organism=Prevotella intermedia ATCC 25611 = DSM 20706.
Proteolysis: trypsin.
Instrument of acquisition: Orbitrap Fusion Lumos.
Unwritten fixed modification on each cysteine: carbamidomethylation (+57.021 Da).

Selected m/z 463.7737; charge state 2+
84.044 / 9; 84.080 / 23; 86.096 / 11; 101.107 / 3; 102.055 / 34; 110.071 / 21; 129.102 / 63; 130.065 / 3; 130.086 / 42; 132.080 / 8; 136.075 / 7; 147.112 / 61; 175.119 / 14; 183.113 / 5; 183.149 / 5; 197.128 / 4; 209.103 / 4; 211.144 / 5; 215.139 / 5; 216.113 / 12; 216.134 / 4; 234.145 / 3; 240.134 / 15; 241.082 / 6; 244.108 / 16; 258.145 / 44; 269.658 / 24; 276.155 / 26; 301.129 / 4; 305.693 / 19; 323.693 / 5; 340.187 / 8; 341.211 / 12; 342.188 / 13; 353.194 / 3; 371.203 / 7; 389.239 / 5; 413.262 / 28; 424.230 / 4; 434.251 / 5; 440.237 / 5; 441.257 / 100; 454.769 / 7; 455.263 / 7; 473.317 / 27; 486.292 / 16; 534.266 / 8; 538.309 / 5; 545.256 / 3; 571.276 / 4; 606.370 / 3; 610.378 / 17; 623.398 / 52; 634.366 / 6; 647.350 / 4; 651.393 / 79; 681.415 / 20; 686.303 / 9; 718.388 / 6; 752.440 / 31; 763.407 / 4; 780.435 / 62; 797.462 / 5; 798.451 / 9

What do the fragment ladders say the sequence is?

The uncharged mass of the precursor at m/z 463.7737 (2+) is 925.533 Da.

The y ladder begins at 19.018 (water plus a proton) and is read from the C-terminus:
y1 147.112: +128.094 = K
y2 276.155: +129.043 = E
y3 389.239: +113.084 = L/I
y4 486.292: +97.053 = P
Gap between the last y ion and the whole peptide (MH+): 440.25 = residues not identified by this step

b ladder as read from the N-terminus, with a proton (1.007) as the base:
b? 342.188: +341.181 = residues not identified by this step
b? 441.257: +99.069 = V
b? 538.309: +97.052 = P
b? 651.393: +113.084 = L/I
b? 780.435: +129.042 = E
(MH+ - H2O) less the final b ion: 128.09 = K

These singly charged ions give only part of the sequence: <341.181>VPLEK. Each L may be isoleucine.

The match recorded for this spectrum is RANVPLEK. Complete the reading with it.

The gap of 341.181 is RAN, calculated 341.181.
The whole peptide comes to 925.535 Da, against 925.533 measured.

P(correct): 0.99
Annotation:
147.112: y1
276.155: y2
389.239: y3
486.292: y4
342.188: b3
441.257: b4
538.309: b5
269.658: b5 2+
651.393: b6
780.435: b7
129.102: y1-H2O
130.086: y1-NH3
258.145: y2-H2O
424.230: b4-NH3
634.366: b6-NH3
763.407: b7-NH3
413.262: a4
623.398: a6
752.440: a7
454.769: precursor-H2O 2+
455.263: precursor-NH3 2+
183.149: internal PL-CO
197.128: internal VP
211.144: internal PL
340.187: internal PLE
84.044: imm E-H2O
84.080: imm K-NH3
86.096: imm L/I
101.107: imm K
102.055: imm E